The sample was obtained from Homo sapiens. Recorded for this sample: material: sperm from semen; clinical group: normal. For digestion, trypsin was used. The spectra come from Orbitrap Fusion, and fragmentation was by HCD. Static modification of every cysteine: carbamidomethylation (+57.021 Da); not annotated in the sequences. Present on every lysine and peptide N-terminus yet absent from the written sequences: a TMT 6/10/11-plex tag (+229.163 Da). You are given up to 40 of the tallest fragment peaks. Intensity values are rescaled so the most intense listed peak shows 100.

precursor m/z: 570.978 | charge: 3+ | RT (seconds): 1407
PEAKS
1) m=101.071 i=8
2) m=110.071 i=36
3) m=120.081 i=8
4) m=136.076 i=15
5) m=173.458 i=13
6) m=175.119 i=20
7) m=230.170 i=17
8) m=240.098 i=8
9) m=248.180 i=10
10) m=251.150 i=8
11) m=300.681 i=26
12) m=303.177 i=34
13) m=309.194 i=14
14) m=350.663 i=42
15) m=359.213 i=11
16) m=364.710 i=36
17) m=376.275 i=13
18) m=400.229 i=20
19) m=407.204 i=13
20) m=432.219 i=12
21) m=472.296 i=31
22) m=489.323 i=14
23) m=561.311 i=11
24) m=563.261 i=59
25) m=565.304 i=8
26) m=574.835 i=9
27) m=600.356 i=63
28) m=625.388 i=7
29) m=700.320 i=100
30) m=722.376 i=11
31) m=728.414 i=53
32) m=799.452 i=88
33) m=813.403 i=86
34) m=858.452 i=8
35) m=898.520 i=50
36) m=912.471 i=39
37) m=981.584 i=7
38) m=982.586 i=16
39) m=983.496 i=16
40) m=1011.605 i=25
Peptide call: ELQQAVLHMEQR
Confidence: 99%
Modified residues: only the fixed ones
Calculated mass: 1709.9086 Da
From protein: Nucleobindin-1 (NUCB1, Q02818)
Protein positions: 388-399
Precursor neutral mass: 1709.912 Da
What each peak is:
y5: 700.320
b5: 799.452
y6: 813.403
b3: 600.356
y4: 563.261
b4: 728.414
b6: 898.520
y5²⁺: 350.663
y7: 912.471
Imm-H: 110.071
y2: 303.177
b2: 472.296
b7: 1011.605
y1: 175.119
whole tag: 230.170
y6²⁺: 407.204
y3: 432.219
b1: 359.213
b8²⁺: 574.835
int. LH: 251.150
Imm-Q: 101.071
parent-NH3³⁺: 565.304